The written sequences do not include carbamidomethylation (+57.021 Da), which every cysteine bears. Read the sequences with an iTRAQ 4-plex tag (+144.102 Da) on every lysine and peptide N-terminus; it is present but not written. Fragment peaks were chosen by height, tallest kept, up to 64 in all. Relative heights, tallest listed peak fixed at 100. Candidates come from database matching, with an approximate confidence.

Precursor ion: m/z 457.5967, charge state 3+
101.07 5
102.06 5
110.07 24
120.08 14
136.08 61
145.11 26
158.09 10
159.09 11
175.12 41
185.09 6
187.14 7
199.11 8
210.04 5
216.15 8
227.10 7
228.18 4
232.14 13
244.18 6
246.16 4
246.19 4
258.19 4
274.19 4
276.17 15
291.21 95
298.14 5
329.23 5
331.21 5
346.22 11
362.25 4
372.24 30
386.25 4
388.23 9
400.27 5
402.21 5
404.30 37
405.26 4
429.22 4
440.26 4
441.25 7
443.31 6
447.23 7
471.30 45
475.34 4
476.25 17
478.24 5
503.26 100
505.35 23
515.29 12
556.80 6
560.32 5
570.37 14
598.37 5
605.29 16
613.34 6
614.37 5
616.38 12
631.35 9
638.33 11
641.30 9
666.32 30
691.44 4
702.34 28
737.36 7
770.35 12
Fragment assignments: 175.12 y_1 | 276.17 y_2 | 476.25 y_4 | 605.29 y_5 | 702.34 y_6 | 244.18 b_1 | 372.24 b_2 | 471.30 b_3 | 570.37 b_4 | 158.09 y_1-NH3 | 443.31 a_3 | 298.14 int(PEA) | 101.07 immonium Q | 102.06 immonium E | 145.11 cleaved tag
Candidate: VQVVVPEAETR 0.99
Mods: only the fixed ones; Formula: C57[13C]3H103N16[15N]O19; Monoisotopic mass: 1369.7687 Da; Error: -0.3 ppm; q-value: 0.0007; From protein: BOS complex subunit NOMO1 (Nomo1, Q6GQT9)

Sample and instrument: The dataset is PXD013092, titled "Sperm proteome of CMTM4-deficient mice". Sample organism: Mus musculus. Sample conditions: material: sperm; itraq mix: Cmtm4 knockout and wild type. Peptides were generated by digestion with trypsin. What were the spectra measured on? Q Exactive.